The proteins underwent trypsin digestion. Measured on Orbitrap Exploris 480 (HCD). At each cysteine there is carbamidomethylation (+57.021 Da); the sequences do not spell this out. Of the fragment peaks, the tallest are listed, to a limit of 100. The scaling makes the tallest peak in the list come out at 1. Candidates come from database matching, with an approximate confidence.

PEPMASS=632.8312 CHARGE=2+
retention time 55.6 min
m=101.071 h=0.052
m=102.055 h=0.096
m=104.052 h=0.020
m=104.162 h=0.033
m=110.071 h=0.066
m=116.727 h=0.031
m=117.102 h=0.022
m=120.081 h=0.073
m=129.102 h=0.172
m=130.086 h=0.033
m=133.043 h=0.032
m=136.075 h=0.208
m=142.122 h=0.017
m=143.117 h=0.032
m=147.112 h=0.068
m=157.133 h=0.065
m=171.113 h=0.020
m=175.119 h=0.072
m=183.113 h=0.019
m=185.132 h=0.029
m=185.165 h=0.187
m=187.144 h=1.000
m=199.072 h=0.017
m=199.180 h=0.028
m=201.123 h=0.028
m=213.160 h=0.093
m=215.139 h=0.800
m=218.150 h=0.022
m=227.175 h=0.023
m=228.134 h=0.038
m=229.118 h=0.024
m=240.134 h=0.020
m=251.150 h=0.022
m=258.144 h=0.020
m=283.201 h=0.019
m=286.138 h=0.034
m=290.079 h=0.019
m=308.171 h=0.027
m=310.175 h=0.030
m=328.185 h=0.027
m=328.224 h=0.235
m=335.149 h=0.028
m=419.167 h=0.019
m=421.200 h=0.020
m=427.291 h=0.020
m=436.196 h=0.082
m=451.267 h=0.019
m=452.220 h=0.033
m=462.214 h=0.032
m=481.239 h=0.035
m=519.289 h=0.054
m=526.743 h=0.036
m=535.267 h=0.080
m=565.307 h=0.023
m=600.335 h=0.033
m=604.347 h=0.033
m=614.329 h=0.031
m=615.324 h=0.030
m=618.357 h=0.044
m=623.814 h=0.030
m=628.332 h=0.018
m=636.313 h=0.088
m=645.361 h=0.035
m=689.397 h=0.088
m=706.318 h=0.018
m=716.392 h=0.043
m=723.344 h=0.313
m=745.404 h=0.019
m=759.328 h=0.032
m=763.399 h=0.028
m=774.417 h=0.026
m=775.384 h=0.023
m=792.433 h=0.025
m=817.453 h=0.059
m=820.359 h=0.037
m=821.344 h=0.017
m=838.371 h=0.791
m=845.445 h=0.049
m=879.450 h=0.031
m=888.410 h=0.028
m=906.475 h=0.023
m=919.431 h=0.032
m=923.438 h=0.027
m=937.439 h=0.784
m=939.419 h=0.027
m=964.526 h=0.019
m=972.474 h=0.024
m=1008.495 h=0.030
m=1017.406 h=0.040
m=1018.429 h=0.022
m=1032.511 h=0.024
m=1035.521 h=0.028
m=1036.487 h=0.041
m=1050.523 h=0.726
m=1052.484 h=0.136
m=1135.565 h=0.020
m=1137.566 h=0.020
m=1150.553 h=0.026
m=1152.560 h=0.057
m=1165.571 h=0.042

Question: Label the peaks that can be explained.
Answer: 187.144 a2; 215.139 b2; 838.371 y7; 937.439 y8; 1050.523 y9; 723.344 y6; 328.224 b3; 185.165 internal IV-28; 213.160 internal IV; 636.313 y5; 436.196 y3; 535.267 y4; 175.119 y1; 820.359 y7-18; 133.043 imm. C(cam); 919.431 y8-18; 201.123 internal TV; 335.149 y2; 199.180 internal II-28; 328.185 internal IVD; 1032.511 y9-18; 227.175 internal II; 427.291 b4; 183.113 internal TV-18; 419.167 y3-17; 706.318 y6-17; 821.344 y7-17

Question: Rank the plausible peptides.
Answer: TIIVDSTVTCR
Confidence: 0.99
Competing matches: none close

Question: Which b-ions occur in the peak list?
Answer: b2, b3 and b4.

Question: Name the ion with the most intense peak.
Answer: The m/z 187.144 peak is a2, meaning the first 2 residues (TI), charge 1+, minus CO.

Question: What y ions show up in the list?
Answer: y1, y2, y3, y4, y5, y6, y7, y8 and y9.

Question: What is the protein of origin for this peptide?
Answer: Phosphoribosylformylglycinamidine cyclo-ligase (BT_4211, Q8A010, Bacteroides thetaiotaomicron), residues 156 to 166; number of other genes with the same peptide: 21.